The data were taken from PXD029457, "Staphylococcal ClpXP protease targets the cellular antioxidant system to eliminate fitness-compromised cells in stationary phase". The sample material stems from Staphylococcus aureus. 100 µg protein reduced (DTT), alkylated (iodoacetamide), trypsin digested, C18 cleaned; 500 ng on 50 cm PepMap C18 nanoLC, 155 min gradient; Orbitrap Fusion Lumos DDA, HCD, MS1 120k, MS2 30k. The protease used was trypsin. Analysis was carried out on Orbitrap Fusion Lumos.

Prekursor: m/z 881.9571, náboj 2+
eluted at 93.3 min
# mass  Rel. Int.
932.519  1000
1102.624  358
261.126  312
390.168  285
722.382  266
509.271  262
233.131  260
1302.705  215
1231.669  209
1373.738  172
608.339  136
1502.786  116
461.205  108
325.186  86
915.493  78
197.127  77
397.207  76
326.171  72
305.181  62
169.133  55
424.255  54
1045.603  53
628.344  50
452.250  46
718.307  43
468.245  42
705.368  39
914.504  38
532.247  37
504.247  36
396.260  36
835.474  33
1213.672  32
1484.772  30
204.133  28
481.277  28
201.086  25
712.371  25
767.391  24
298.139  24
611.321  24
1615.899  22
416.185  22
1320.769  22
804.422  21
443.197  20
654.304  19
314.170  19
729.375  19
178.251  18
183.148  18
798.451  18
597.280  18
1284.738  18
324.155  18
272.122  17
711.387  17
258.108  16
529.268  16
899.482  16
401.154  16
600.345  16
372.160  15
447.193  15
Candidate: M[Oxidation]LEAAEGLPINVGFTGK [almost certain, 99%]
Mods: oxidation on M1; Calculated mass: 1761.8971 Da; Precursor mass error: +1.4 ppm; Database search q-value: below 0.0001
Annotated peaks: 204.13 is y2 | 305.18 is y3 | 452.25 is y4 | 509.27 is y5 | 608.34 is y6 | 722.38 is y7 | 835.47 is y8 | 932.52 is y9 | 1045.60 is y10 | 1102.62 is y11 | 1231.67 is y12 | 1302.71 is y13 | 1373.74 is y14 | 1502.79 is y15 | 261.13 is b2 | 390.17 is b3 | 461.21 is b4 | 532.25 is b5 | 718.31 is b7 | 914.50 is y9-H2O | 915.49 is y9-NH3 | 1484.77 is y15-H2O | 197.13 is b2-CH4SO | 326.17 is b3-CH4SO | 372.16 is b3-H2O | 397.21 is b4-CH4SO | 443.20 is b4-H2O | 468.25 is b5-CH4SO | 654.30 is b7-CH4SO | 767.39 is b8-CH4SO | 233.13 is a2 | 504.25 is a5 | 201.09 is EA internal | 258.11 is AEG internal | 272.12 is EAA internal | 314.17 is LEA internal | 325.19 is PIN internal | 424.26 is PINV internal | 481.28 is PINVG internal | 628.34 is PINVGF internal